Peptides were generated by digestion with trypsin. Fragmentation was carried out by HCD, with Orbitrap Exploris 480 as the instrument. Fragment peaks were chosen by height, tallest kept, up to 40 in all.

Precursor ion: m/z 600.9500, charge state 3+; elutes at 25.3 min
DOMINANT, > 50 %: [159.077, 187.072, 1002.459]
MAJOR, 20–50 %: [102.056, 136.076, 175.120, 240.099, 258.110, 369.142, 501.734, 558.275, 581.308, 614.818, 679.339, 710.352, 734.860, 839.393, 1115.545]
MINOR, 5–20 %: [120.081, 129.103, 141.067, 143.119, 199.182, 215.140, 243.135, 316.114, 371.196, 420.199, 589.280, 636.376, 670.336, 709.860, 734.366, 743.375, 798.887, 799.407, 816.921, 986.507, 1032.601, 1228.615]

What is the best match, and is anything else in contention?
DAEQEIIYEEYKDR
Assignment confidence: almost certain, 99%
Could also be: n/a

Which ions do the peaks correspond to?
175.120 y1; 581.308 y4; 710.352 y5; 839.393 y6; 420.199 y6²⁺; 1002.459 y7; 501.734 y7²⁺; 1115.545 y8; 558.275 y8²⁺; 614.818 y9²⁺; 679.339 y10²⁺; 743.375 y11²⁺; 187.072 b2; 316.114 b3; 670.336 y10-H2O²⁺; 734.366 y11-H2O²⁺; 734.860 y11-NH3²⁺; 798.887 y12-H2O²⁺; 159.077 a2; 215.140 internal-EI-CO; 240.099 internal-EQ-H2O; 243.135 internal-EI; 258.110 internal-EQ; 371.196 internal-QEI; 102.056 immonium E; 136.076 immonium Y

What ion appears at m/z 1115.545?
m/z 1115.545: y8, the last 8 residues (IYEEYKDR), charge 1+.

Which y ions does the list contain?
y1, y4, y5, y6, y7, y8, y9, y10 and y11.

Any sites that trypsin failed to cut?
1 (after K12).

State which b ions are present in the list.
b2 and b3.